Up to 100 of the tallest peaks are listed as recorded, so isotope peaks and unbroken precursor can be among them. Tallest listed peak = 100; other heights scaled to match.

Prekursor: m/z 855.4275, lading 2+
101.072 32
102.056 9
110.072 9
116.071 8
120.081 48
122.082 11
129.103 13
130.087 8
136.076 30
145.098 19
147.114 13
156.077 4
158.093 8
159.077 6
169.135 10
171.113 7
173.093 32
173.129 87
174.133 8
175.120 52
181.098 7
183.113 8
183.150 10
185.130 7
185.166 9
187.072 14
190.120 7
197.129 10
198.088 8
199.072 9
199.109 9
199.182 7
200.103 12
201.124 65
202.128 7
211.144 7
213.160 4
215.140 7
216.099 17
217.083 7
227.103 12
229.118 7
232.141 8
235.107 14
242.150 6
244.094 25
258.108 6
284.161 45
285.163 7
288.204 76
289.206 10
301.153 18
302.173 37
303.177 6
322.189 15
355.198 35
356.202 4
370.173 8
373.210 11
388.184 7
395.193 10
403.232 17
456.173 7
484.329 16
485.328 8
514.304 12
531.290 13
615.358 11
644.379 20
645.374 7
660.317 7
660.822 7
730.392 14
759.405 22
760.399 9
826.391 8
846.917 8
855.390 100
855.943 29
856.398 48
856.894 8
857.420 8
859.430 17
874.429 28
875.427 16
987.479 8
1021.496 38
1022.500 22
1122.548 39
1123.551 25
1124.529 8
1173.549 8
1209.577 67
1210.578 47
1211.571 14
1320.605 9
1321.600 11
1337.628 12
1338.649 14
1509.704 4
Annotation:
| m/z | ion |
|---|---|
| 175.12 | y1 |
| 288.20 | y2 |
| 403.23 | y3 |
| 531.29 | y4 |
| 644.38 | y5 |
| 759.41 | y6 |
| 874.43 | y7 |
| 1021.50 | y8 |
| 1122.55 | y9 |
| 1209.58 | y10 |
| 1337.63 | y11 |
| 201.12 | b2 |
| 302.17 | b3 |
| 373.21 | b4 |
| 158.09 | y1-NH3 |
| 1320.61 | y11-NH3 |
| 660.32 | y11-H2O++ |
| 183.11 | b2-H2O |
| 284.16 | b3-H2O |
| 355.20 | b4-H2O |
| 173.13 | a2 |
| 846.92 | prec-NH3++ |
| 145.10 | internal-TA-CO |
| 173.09 | internal-TA |
| 197.13 | internal-IT-H2O |
| 198.09 | internal-QS-H2O |
| 200.10 | internal-AQ |
| 215.14 | internal-IT |
| 216.10 | internal-QS |
| 229.12 | internal-DL |
| 242.15 | internal-LQ |
| 244.09 | internal-QD |
| 301.15 | internal-TAQ |
| 388.18 | internal-TAQS |
| 101.07 | imm Q |
| 120.08 | imm F |
| 174.13 | a2 13C |
| 202.13 | b2 13C |
| 285.16 | b3-H2O 13C |
| 289.21 | y2 13C |
| 303.18 | b3 13C |
| 356.20 | b4-H2O 13C |
| 660.82 | y11-H2O++ 13C |
| 875.43 | y7 13C |
| 1022.50 | y8 13C |
| 1123.55 | y9 13C |
| 1210.58 | y10 13C |
| 1211.57 | y10 13C2 |
| 1321.60 | y11-NH3 13C |
Match: SITAQSTFN(deam)DLQDLR (99%)
Mods: deamidation on N9
Chemical formula: C72H116N20O28
Calculated monoisotopic mass: 1708.8268 Da
Error: +8.0 ppm
Explained intensity: 64%
Bond coverage: 13 of 14
Order taken from the database: S1-I2

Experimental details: The sample analysed here came from Homo sapiens. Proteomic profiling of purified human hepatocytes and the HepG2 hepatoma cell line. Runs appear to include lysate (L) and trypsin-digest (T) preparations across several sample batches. Sample conditions: method: Q Exactive, LC-MS/MS. Frag. method: HCD.